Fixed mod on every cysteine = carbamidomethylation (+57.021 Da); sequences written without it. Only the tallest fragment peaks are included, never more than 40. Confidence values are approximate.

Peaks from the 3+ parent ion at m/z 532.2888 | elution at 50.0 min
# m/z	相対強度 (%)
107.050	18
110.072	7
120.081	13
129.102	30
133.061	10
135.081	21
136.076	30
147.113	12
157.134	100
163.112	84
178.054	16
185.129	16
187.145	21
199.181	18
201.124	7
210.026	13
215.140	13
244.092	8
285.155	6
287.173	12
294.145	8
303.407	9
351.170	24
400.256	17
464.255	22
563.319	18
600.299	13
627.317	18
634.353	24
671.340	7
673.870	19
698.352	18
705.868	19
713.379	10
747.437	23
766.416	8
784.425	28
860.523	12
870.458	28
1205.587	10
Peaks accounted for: 129.102: y1-H2O; 136.076: Y immonium; 147.113: y1; 157.134: a2; 185.129: b2; 287.173: y3-CH4SO; 294.145: y2; 351.170: y3; 400.256: y4-CH4SO; 464.255: y4; 563.319: y5-CH4SO; 627.317: y5; 634.353: y6-CH4SO; 671.340: b6; 673.870: y12-CH4SO++; 698.352: y6; 705.868: y12++; 747.437: y7-CH4SO; 766.416: b7-H2O; 784.425: b7; 860.523: y8-CH4SO
Proposed peptide: AIDQDKLLAYLGM(+15.99)K (prob. 0.99)
Elemental formula: C71H119N17O22S
Error: +0.6 ppm
Intensity explained: 59%
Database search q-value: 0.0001

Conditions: Peptides were generated by digestion with trypsin. Mass spectrometer Q Exactive, fragmentation HCD.